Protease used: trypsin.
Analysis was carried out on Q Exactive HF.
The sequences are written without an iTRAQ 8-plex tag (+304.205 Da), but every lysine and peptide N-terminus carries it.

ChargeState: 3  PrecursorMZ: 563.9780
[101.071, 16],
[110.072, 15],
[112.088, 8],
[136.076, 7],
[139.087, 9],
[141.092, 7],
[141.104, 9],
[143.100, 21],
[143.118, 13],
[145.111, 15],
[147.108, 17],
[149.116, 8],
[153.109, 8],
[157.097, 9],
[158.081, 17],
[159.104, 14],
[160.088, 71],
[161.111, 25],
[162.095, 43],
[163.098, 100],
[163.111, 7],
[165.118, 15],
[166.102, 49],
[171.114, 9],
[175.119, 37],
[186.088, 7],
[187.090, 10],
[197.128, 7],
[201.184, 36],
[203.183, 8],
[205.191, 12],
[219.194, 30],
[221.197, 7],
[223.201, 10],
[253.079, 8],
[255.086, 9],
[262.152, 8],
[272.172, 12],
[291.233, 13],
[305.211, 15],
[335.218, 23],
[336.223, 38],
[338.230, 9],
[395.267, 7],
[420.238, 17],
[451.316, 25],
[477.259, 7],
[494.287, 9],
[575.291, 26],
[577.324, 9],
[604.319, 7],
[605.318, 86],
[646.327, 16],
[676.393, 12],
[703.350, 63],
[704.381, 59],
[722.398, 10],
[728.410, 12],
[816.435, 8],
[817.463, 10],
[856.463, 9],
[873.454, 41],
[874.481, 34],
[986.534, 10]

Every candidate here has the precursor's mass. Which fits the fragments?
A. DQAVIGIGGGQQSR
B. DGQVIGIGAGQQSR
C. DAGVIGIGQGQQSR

DGQVIGIGAGQQSR, labeled B. Series b and y, matched ions: 4 for A, 14 for B and 7 for C.

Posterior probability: 0.99
Peaks accounted for: b3 at 605.32, y7 at 703.35, b4 at 704.38, y9 at 873.45, y1 at 175.12, b6 at 874.48, y5 at 575.29, b1 at 420.24, Q immonium at 101.07, y6 at 646.33, intact tag at 305.21, a4 at 676.39, b5 at 817.46, y10 at 986.53, a3 at 577.32, y2 at 262.15, R-NH3 immonium at 112.09, y8 at 816.44, b2 at 477.26, int. GAG at 186.09